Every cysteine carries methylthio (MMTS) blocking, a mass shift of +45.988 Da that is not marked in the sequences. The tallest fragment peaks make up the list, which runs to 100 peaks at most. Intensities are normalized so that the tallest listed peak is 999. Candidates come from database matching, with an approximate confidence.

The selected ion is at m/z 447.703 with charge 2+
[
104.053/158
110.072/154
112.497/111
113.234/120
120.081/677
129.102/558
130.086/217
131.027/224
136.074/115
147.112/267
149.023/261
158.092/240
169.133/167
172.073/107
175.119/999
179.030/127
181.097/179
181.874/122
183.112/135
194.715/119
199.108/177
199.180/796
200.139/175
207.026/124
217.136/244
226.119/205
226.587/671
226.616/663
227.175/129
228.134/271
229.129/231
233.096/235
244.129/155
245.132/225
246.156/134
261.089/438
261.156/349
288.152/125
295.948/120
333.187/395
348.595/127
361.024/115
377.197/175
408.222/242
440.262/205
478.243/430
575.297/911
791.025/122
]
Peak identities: 104.05: M immonium, 158.09: y1-NH3, 175.12: y1, 179.03: a2, 207.03: b2, 229.13: y2-NH3, 246.16: y2, 288.15: y5^2+, 377.20: y3, 478.24: y4, 575.30: y5
Candidate: GCIPTMAR
Assignment confidence: almost certain, 99%
Also possible: -
Mods: only the fixed ones; Monoisotopic mass: 893.3922 Da; Explained intensity: 28%; Bond coverage: 6 of 7; Protein match: Mitochondrial 2-oxoglutarate/malate carrier protein (SLC25A11, Q02978); Residues: 183-190

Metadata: Material from Homo sapiens was analysed. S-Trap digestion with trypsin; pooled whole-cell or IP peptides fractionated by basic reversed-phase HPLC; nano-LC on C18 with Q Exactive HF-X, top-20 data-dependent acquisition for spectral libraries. The sample: strain: HEK293T; material: whole-cell lysate; extract: none (whole-cell digest); pool: Control-PEROXO and HA-PEROXO cells combined, high pH fractionated. The digesting enzyme was trypsin. Source instrument: Q Exactive HF-X.